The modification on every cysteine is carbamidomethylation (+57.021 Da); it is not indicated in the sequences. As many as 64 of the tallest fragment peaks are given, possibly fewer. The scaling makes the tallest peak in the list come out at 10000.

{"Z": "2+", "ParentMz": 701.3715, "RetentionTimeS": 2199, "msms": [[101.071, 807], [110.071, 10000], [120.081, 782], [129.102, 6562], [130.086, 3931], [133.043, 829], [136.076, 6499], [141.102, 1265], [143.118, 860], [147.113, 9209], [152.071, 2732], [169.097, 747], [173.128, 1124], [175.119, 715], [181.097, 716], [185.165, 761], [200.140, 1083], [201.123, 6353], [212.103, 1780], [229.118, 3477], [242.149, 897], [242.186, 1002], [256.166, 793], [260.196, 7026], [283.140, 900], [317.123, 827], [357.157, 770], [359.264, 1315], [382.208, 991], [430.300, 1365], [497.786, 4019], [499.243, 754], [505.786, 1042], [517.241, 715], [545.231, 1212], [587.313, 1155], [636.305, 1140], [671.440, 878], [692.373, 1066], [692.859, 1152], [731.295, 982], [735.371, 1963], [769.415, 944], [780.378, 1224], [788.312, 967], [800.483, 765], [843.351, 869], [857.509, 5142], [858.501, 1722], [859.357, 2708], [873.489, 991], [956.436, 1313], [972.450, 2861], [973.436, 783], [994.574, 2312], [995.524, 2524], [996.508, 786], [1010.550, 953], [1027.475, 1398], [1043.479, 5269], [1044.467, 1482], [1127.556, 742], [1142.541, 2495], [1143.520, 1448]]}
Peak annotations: 147.113 y_1 | 260.196 y_2 | 359.264 y_3 | 430.300 y_4 | 671.440 y_7 | 800.483 y_8 | 857.509 y_9 | 1010.550 y_10 | 505.786 y_10^2 | 587.313 y_11^2 | 229.118 b_2 | 545.231 b_4 | 731.295 b_6 | 788.312 b_7 | 859.357 b_8 | 972.450 b_9 | 1043.479 b_10 | 1142.541 b_11 | 129.102 y_1-18 | 130.086 y_1-17 | 242.186 y_2-18 | 201.123 a_2 | 517.241 a_4 | 692.373 parent-18^2 | 692.859 parent-17^2 | 242.149 int. GAL | 256.166 int. ALA | 317.123 int. YH[+15.9949] | 110.071 H immonium | 136.076 Y immonium
Match: DLYH[+15.9949]GEGALAVLK, 55%

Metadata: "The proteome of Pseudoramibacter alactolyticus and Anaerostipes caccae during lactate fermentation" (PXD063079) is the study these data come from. The study covers Anaerostipes caccae and Pseudoramibacter alactolyticus. Experimental condition: material: cells; time: mid-exponential phase. Enzyme used for proteolysis: trypsin. How were the spectra acquired? On Q Exactive, using HCD.